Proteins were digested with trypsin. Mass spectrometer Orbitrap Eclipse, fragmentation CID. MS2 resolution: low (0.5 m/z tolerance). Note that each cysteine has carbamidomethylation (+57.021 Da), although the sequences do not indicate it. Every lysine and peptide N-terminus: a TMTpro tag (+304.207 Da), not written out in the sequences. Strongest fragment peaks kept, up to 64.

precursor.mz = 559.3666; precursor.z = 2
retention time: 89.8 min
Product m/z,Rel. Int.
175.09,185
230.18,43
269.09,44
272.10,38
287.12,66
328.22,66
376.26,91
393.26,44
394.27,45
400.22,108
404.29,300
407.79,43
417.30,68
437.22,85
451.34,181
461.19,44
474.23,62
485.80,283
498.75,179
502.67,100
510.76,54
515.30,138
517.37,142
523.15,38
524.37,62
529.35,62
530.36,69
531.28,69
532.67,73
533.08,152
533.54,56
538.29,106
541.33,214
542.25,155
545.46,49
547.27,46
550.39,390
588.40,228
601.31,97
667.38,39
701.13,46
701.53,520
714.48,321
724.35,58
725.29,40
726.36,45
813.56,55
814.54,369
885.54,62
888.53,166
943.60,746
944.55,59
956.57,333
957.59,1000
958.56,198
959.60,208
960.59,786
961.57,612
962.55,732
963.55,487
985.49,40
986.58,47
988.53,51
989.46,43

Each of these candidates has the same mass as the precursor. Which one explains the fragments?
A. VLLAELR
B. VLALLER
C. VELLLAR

Candidate B. How many b and y ions match? 8 for A, 11 for B and 5 for C.

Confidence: very high
Peak identities:
- y1, 175.09
- y2-NH3, 287.12
- a1, 376.26
- y3-NH3, 400.22
- b1, 404.29
- y3, 417.30
- b2, 517.37
- y4, 530.36
- precursor-H2O++, 550.39
- b3, 588.40
- y5, 601.31
- b4, 701.53
- y6, 714.48
- b5, 814.54
- b6, 943.60
- b6 M+1, 944.55